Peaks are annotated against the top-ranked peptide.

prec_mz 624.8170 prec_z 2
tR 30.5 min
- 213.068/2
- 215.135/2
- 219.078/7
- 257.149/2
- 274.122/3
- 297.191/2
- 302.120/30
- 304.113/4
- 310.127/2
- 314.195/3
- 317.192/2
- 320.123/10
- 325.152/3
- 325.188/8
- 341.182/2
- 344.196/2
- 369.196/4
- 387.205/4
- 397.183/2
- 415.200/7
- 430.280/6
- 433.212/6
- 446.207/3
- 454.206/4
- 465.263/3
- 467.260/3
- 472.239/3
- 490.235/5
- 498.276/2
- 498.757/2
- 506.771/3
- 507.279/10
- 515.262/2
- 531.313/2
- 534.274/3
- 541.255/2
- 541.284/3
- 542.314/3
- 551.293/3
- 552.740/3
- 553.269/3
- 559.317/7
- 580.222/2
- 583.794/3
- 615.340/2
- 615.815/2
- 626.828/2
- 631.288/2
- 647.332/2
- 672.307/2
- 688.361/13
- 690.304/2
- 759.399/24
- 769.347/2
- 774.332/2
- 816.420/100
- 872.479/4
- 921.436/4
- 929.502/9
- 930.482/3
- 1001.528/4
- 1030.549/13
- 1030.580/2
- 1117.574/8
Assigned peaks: 317.19: y3+; 430.28: y4+; 559.32: y5+; 688.36: y6+; 759.40: y7+; 816.42: y8+; 929.50: y9+; 465.26: y9++; 1030.55: y10+; 1117.57: y11+; 219.08: b2+; 320.12: b3+; 433.21: b4+; 490.24: b5+; 690.30: b7+; 506.77: y10-H2O++; 302.12: b3-H2O+; 415.20: b4-H2O+; 672.31: b7-H2O+; 615.82: precursor-H2O++
Putative peptide: MSTLGAEELAAR (99%)
Chemical formula: C51H89N15O19S
Bond coverage: 9 of 11
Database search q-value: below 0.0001
Residues whose order the peaks leave open: A10-R12

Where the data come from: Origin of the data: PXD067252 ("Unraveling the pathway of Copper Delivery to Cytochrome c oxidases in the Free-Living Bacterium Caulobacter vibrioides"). In terms of species, the sample is from Caulobacter vibrioides NA1000. Recorded for this sample: strain: NA1000; material: whole cells. Cleavage enzyme: trypsin. These spectra were measured on timsTOF Pro.